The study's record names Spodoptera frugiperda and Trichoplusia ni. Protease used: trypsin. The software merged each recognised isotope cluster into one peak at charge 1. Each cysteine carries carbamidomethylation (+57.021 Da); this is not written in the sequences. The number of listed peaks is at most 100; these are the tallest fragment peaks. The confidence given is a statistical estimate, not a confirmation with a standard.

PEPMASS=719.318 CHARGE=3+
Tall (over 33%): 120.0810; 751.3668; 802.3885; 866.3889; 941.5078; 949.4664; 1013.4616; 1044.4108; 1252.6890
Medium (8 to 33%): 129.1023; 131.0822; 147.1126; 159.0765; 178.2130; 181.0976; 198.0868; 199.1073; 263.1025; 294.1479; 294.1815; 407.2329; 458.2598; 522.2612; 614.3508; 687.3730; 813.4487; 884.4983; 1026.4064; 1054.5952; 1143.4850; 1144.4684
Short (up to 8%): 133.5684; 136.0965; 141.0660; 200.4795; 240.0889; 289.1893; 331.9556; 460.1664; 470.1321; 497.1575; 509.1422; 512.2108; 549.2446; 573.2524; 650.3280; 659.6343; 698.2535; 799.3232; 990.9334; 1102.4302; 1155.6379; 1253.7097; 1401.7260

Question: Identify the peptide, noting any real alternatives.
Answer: GTGANCHTTSGVFDTQDLM[+15.9949]K
Estimated confidence: 99%

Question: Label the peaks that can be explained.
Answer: y_8 1013.46, y_7 866.39, F immonium 120.08, y_6 751.37, y_8-CH4SO 949.47, b_11 1044.41, b_12 1143.49, y_2 294.15, a_2 131.08, y_3 407.23, y_1 147.11, y_4 522.26, y_4-CH4SO 458.26, b_3-H2O 198.09, b_2 159.08, b_11-H2O 1026.41, FD internal 263.10, y_1-H2O 129.10, DTQD internal 460.17, y_18-NH3++ 990.93, b_8 799.32, b_2-H2O 141.07

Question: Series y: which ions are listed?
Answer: y1, y2, y3, y4, y6, y7 and y8.

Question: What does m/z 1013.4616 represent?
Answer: The m/z 1013.4616 peak is y_8, meaning the last 8 residues (FDTQDLMK), charge 1+.

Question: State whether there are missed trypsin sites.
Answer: No site was missed.

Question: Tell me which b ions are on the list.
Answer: b2, b8, b11 and b12.